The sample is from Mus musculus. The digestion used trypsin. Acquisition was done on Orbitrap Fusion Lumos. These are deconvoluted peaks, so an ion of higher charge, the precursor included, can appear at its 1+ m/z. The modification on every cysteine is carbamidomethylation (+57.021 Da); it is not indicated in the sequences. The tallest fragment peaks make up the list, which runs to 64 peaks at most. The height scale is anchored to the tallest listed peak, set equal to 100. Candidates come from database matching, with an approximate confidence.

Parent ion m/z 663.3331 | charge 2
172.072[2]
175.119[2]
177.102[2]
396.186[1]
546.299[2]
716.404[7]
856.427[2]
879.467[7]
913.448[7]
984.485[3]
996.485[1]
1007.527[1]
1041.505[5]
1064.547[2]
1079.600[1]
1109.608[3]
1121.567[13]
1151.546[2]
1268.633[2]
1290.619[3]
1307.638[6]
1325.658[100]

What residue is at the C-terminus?
R (arginine).

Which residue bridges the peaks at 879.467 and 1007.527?
The match is glutamine (Q): gap 128.060, residue mass 128.059.

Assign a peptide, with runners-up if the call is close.
GFGGQYGIQKDR
Match probability: 0.99

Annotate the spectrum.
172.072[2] [?]
175.119[2] [y1]
177.102[2] [a2]
396.186[1] [?]
546.299[2] [y4]
716.404[7] [y6]
856.427[2] [?]
879.467[7] [y7]
913.448[7] [?]
984.485[3] [?]
996.485[1] [?]
1007.527[1] [y8]
1041.505[5] [?]
1064.547[2] [y9]
1079.600[1] [?]
1109.608[3] [?]
1121.567[13] [y10]
1151.546[2] [b11]
1268.633[2] [y11]
1290.619[3] [?]
1307.638[6] [?]
1325.658[100] [p]

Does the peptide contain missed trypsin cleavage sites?
1 found, after K10.

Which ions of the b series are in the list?
b11.

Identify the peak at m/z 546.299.
The annotation at m/z 546.299 is y4, which stands for the last 4 residues (QKDR), charge 1+.